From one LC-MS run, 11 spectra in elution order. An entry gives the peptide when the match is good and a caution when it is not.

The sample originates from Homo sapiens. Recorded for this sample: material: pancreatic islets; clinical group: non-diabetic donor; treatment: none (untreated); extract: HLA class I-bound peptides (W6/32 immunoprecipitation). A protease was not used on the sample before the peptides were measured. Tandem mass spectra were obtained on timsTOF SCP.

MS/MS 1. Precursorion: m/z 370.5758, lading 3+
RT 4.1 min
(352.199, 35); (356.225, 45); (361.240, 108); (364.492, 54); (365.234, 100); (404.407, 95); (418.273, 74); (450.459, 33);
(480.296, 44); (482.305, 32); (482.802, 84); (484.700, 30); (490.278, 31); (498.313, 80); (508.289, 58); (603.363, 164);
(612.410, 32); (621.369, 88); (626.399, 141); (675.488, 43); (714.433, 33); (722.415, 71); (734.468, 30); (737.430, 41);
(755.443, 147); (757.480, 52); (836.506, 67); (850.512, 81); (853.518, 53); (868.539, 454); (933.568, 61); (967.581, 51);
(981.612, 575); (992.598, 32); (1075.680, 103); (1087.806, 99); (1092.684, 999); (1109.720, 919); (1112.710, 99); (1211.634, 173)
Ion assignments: {"int. HIT": 352.199, "int. LLE": 356.225, "y4-H2O": 480.296, "b8^2": 482.305, "y8-NH3^2": 482.802, "int. LEKH": 508.289, "b5": 612.410, "y5": 626.399, "y6-H2O": 737.430, "y6": 755.443, "y7-H2O": 850.512, "y8": 981.612, "precursor": 1109.720}
Peptide call: KLLEKHITK
P(correct): 99%
Other contenders: none close
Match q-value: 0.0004
Protein match: Inositol 1,4,5-trisphosphate-gated calcium channel ITPR3 (ITPR3, Q14573)

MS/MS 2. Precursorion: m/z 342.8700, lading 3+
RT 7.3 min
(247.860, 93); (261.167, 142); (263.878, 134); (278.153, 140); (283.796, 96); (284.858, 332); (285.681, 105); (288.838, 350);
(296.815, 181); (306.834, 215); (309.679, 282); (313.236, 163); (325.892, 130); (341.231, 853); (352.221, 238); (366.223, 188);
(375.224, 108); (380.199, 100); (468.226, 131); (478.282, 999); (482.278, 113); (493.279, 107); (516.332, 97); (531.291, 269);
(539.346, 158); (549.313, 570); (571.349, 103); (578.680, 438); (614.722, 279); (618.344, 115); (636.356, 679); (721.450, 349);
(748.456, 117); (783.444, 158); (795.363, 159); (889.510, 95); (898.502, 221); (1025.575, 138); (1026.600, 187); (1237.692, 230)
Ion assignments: {"y2": 278.153, "b6-H2O^2": 309.679, "a3": 313.236, "b3": 341.231, "b7-H2O^2": 366.223, "b7^2": 375.224, "b4": 478.282, "y5-H2O": 531.291, "b5": 549.313, "b6-H2O": 618.344, "b6": 636.356, "precursor": 1026.600}
Peptide call: RLAHASIMK
P(correct): 99%
Other contenders: none close
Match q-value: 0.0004
Protein match: Protein OSCP1 (OSCP1, Q8WVF1)

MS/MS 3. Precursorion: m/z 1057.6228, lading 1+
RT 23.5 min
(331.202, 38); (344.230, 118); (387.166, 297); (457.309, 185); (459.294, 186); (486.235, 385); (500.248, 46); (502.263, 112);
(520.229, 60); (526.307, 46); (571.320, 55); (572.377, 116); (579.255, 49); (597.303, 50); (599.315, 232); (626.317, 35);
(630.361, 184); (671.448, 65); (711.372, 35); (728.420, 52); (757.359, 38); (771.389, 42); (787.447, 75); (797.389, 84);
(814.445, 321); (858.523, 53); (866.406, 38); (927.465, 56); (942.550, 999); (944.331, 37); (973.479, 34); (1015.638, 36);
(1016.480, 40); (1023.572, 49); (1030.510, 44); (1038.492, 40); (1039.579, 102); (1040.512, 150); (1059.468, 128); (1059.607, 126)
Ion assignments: {"y3": 331.202, "int. KSK": 344.230, "b3": 387.166, "int. IKSK": 457.309, "y4": 459.294, "b4": 486.235, "a5": 571.320, "y5": 572.377, "b5": 599.315, "y6": 671.448, "b7": 814.445, "b8": 942.550, "precursor-H2O": 1039.579}
Peptide call: AEWVIKSKP
P(correct): 99%
Other contenders: none close
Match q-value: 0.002
Protein match: Rho GTPase-activating protein 18 (ARHGAP18, Q8N392)

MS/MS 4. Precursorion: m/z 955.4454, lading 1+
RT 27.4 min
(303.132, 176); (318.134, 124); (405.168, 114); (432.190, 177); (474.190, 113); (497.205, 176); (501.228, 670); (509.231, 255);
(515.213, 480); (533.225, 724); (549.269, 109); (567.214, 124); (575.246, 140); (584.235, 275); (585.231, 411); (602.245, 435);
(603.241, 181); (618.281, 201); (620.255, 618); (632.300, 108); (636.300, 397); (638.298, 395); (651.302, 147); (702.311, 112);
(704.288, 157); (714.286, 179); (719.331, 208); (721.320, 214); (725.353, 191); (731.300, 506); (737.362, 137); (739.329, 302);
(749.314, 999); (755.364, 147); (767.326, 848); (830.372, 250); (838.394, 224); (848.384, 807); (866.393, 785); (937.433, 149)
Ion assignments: {"int. SSQ": 303.132, "b3": 318.134, "b4": 405.168, "b5-H2O": 515.213, "b5": 533.225, "b6-H2O": 602.245, "b6-NH3": 603.241, "b6": 620.255, "y7": 725.353, "a7": 739.329, "b7-H2O": 749.314, "b7": 767.326, "a8": 838.394, "b8-H2O": 848.384, "b8": 866.393, "precursor-H2O": 937.433}
Peptide call: TESSQSFVA
P(correct): 99%
Other contenders: none close
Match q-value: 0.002
Protein match: E3 ubiquitin-protein ligase Praja-2 (PJA2, O43164)

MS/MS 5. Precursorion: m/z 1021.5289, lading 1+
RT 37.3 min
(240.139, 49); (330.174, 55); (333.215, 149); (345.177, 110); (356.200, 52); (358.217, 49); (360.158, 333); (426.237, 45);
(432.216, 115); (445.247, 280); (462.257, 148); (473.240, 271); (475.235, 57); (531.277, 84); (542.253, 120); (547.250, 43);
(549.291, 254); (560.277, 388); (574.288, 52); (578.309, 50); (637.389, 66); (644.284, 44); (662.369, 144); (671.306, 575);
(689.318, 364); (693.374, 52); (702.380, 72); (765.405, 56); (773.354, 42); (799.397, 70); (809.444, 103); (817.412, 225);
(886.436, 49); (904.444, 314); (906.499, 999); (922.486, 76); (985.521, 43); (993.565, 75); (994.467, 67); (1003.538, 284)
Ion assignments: {"y3": 333.215, "int. SEK": 345.177, "int. PFL": 358.217, "b3": 360.158, "int. SEKS": 432.216, "a4": 445.247, "y4": 462.257, "b4": 473.240, "y5-H2O": 531.277, "y5": 549.291, "b5": 560.277, "int. PFLSE": 574.288, "y6": 662.369, "b6-H2O": 671.306, "b6": 689.318, "int. PFLSEK": 702.380, "b7-H2O": 799.397, "y7": 809.444, "b7": 817.412, "b8-H2O": 886.436, "b8": 904.444, "y8": 906.499}
Peptide call: DPFLSEKSV
P(correct): 99%
Other contenders: none close
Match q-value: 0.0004
Protein match: Cyclic AMP-responsive element-binding protein 3-like protein 2 (CREB3L2, Q70SY1)

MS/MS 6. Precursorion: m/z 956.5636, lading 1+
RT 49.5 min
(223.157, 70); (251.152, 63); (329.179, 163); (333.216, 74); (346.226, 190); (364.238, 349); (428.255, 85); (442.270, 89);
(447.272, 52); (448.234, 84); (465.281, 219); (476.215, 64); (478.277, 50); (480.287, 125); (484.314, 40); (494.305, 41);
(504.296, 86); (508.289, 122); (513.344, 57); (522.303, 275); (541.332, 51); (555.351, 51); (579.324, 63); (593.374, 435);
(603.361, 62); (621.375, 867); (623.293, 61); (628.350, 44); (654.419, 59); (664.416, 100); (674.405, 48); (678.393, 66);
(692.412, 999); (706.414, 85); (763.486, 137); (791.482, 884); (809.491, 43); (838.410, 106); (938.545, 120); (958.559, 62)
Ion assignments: {"a2": 223.157, "b2": 251.152, "int. TGVA": 329.179, "b3": 364.238, "b4-H2O": 447.272, "b4": 465.281, "a5": 494.305, "b5-H2O": 504.296, "b5": 522.303, "a6": 593.374, "b6-H2O": 603.361, "b6": 621.375, "a7": 664.416, "b7-H2O": 674.405, "b7": 692.412, "y7": 706.414, "a8": 763.486, "b8": 791.482, "precursor-H2O": 938.545}
Peptide call: HIITGVAVF
P(correct): 99%
Other contenders: none close
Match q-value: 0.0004
Protein match: Sodium/potassium-transporting ATPase subunit alpha-1 (ATP1A1, P05023)

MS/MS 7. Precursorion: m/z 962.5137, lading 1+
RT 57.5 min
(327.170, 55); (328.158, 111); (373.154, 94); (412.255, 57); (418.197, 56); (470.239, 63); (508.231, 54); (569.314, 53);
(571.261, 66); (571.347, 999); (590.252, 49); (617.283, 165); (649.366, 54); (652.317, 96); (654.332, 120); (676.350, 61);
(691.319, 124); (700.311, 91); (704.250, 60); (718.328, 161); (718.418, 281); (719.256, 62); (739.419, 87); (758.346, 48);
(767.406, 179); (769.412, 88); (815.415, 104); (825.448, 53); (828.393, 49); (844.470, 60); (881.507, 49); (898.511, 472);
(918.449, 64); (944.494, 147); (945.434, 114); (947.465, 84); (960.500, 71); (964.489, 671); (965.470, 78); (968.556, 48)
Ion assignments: {"int. PGAT": 327.170, "int. PFPGA": 470.239, "y6": 571.347, "b6": 617.283, "b7-CH4SO": 654.332, "b7-H2O": 700.311, "b7": 718.328, "y7": 718.418, "b8-CH4SO": 767.406, "precursor-CH4SO": 898.511, "precursor-H2O": 944.494}
Peptide call: M[+15.9949]PFPGATII
P(correct): 60%
Other contenders: FPPQM[+15.9949]TLL - 35%

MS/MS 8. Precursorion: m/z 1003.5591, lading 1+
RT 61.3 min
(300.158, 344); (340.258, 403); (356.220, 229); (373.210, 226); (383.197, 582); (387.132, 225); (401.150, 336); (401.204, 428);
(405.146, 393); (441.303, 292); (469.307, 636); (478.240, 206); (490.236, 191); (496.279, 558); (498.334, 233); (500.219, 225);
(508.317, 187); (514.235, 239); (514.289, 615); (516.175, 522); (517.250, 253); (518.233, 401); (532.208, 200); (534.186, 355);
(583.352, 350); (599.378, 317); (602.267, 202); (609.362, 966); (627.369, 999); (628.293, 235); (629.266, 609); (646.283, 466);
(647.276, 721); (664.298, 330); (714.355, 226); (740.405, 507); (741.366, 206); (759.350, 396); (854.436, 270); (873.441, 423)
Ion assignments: {"int. LEG": 300.158, "b3": 340.258, "int. LLE": 356.220, "int. LEGT": 401.204, "a4": 441.303, "b4": 469.307, "y4": 478.240, "b5-H2O": 508.317, "y5-H2O": 517.250, "y5-NH3": 518.233, "a6": 599.378, "b6-H2O": 609.362, "b6": 627.369, "y6-H2O": 646.283, "y6-NH3": 647.276, "y6": 664.298, "b7-H2O": 740.405, "y7-H2O": 759.350, "b8-H2O": 854.436, "y8-NH3": 873.441}
Peptide call: ILLEGTMNL
P(correct): 99%
Other contenders: none close
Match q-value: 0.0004
Protein match: Mediator of RNA polymerase II transcription subunit 24 (MED24, O75448)

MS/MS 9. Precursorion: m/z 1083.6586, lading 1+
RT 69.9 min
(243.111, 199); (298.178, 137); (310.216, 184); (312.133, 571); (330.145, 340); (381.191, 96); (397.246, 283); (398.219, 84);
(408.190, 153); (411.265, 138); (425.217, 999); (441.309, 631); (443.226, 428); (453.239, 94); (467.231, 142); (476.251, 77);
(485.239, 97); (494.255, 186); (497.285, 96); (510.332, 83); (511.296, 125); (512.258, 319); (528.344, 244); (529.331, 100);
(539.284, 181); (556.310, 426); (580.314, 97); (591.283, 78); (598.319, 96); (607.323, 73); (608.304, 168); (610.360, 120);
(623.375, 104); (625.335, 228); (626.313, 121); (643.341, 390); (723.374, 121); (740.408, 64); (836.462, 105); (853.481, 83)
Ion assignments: {"b2": 243.111, "int. LSP": 298.178, "int. PLV": 310.216, "b3": 330.145, "int. SPLV": 397.246, "int. LLSP": 411.265, "y4": 441.309, "b4": 443.226, "y5-H2O": 510.332, "y5": 528.344, "b5-NH3": 539.284, "b5": 556.310, "b6-H2O": 625.335, "b6-NH3": 626.313, "b6": 643.341, "b7-NH3": 723.374, "b7": 740.408, "b8-NH3": 836.462, "b8": 853.481}
Peptide call: NQSLLSPLVL
P(correct): 99%
Other contenders: none close
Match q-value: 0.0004
Protein match: Keratin, type II cytoskeletal 8 (KRT8, P05787)

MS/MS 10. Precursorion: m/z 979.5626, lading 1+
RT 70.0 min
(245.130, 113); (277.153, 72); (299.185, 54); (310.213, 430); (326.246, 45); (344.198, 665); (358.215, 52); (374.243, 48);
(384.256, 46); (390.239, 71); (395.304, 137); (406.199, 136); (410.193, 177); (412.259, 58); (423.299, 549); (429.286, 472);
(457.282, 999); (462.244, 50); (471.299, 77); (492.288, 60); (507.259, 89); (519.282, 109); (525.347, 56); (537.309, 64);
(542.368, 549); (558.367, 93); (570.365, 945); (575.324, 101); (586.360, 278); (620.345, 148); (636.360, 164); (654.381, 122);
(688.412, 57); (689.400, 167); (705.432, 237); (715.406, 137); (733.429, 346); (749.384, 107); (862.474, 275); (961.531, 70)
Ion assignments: {"b2": 245.130, "int. LY": 277.153, "int. PVI": 310.213, "int. VIL": 326.246, "b3": 344.198, "int. ILY": 390.239, "int. LYE": 406.199, "y3": 410.193, "int. PVIL": 423.299, "a4": 429.286, "b4": 457.282, "int. ILYE": 519.282, "a5": 542.368, "b5": 570.365, "int. PVILY": 586.360, "y5": 636.360, "a6": 705.432, "int. PVILYE": 715.406, "b6": 733.429, "b7": 862.474}
Peptide call: FPVILYEV
P(correct): 95%
Other contenders: none close
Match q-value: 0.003
Protein match: Tumor suppressor candidate 2 (TUSC2, O75896)

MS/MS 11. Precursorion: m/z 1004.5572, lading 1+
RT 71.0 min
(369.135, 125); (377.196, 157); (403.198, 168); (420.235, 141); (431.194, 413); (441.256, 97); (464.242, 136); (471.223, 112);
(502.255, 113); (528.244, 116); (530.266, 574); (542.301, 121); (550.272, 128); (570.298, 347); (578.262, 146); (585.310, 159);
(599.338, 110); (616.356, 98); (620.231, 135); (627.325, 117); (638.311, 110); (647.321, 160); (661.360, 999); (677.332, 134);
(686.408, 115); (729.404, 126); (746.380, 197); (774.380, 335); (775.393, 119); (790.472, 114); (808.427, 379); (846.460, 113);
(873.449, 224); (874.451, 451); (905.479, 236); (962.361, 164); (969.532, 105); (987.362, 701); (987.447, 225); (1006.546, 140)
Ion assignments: {"int. FPEG": 431.194, "b4": 441.256, "int. PFPE": 471.223, "int. PFPEG": 528.244, "int. PEGFV": 530.266, "a5": 542.301, "b5": 570.298, "b6": 627.325, "y6": 661.360, "b7": 774.380, "b7+i": 775.393, "y7": 808.427, "b8": 873.449, "y8": 905.479}
Peptide call: VPFPEGFVI
P(correct): 99%
Other contenders: none close
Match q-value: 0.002
Protein match: RNA cytosine C(5)-methyltransferase NSUN2 (NSUN2, Q08J23)